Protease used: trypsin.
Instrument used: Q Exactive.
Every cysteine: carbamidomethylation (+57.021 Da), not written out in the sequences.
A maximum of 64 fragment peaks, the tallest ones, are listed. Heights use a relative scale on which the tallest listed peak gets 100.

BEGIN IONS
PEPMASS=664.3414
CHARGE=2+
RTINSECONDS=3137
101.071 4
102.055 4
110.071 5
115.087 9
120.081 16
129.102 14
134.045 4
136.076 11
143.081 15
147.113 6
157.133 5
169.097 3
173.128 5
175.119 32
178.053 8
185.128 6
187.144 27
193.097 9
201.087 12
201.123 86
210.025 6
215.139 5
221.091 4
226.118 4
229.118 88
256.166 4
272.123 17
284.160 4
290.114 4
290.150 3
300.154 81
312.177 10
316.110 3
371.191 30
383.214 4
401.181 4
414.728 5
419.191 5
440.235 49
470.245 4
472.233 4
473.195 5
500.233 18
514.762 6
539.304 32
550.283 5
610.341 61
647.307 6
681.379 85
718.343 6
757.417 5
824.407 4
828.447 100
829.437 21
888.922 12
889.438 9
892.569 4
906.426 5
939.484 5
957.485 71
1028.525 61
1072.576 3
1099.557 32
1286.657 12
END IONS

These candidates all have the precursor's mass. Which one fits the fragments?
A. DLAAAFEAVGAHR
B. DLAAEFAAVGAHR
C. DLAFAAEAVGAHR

B
The matched b and y ions number 15 for A, 20 for B and 13 for C.

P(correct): 0.99
Peak labels:
imm(E) 102.06
imm(H) 110.07
int(AA-CO) 115.09
imm(F) 120.08
int(AA) 143.08
int(LA-CO) 157.13
y1 175.12
int(LA) 185.13
int(AE) 201.09
a2 201.12
b2 229.12
int(LAA) 256.17
int(AAE) 272.12
int(FAA) 290.15
b3 300.15
y2 312.18
b4 371.19
y3 383.21
y8++ 414.73
int(AAEF) 419.19
y4 440.24
y9-H2O++ 470.25
b5 500.23
y10++ 514.76
y5 539.30
y11++ 550.28
y6 610.34
b6 647.31
y7 681.38
b7 718.34
y8 828.45
y9-H2O 939.48
y9 957.49
y10 1028.53
y11 1099.56